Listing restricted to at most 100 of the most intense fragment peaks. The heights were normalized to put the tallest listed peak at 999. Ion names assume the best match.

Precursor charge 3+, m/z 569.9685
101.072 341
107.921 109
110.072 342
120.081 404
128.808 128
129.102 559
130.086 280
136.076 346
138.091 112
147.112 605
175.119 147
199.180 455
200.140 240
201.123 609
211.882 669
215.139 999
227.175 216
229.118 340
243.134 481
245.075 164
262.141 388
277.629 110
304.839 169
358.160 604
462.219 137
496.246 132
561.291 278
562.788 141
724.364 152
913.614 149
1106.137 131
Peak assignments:
immonium Q 101.072
immonium H 110.072
y1-18 129.102
y1-17 130.086
y1 147.112
int(II-28) 199.180
int(DI-28) 201.123
a2 215.139
int(II) 227.175
int(DI) 229.118
b2 243.134
int(ED) 245.075
y2 262.141
b3 358.160
y4 462.219
y5 561.291
y10^2 562.788
Suggested sequence: IEDIIGQQHLVAEDK (high)
Backbone bonds with an ion: 7 of 14 | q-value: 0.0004 | Precursor neutral mass: 1706.884 Da | Order not shown by the fragments: I1-E2, G6-L10, A12-E13

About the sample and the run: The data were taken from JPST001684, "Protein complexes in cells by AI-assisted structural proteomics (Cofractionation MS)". The sample was obtained from Bacillus subtilis subsp. subtilis str. 168. Peptides were generated by digestion with trypsin. Mass spectrometer: Q Exactive.